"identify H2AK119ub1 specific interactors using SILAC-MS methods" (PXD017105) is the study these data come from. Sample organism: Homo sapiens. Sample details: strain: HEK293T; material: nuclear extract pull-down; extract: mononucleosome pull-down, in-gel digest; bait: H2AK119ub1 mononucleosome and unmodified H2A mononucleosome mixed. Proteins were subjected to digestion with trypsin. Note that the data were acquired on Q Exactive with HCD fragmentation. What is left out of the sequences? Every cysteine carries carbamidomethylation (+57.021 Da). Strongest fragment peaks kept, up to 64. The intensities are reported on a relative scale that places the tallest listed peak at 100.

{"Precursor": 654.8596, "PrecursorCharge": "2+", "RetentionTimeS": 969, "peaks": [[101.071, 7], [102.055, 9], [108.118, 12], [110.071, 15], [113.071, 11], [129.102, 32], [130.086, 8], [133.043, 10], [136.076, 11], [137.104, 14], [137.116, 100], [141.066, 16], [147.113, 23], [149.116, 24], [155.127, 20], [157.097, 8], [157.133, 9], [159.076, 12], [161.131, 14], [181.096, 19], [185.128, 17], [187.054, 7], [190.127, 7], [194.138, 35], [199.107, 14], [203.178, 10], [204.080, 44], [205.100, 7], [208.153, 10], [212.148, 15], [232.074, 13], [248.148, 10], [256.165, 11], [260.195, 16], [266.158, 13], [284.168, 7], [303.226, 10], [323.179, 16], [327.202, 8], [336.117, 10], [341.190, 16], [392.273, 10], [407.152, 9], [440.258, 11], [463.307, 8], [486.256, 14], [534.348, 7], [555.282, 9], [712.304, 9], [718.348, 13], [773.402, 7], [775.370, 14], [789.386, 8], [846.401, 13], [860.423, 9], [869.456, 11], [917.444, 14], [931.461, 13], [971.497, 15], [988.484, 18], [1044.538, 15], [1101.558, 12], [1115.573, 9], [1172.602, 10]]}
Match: K[+8.0142]QQIDTVFGEK[+8.0142] (leaning, 80%); else K[+8.0142]QQIDTFVGEK[+8.0142] (doubtful, 5%)
These differ by one swap of neighbours.
Precursor neutral mass: 1307.705 Da
Fragment ions for the first candidate:
  101.071 Q immonium
  102.055 E immonium
  137.116 y1-H2O
  155.127 y1
  248.148 b2-NH3
  266.158 y2-H2O
  284.168 y2
  323.179 y3-H2O
  341.190 y3
  1044.538 y9
  1172.602 y10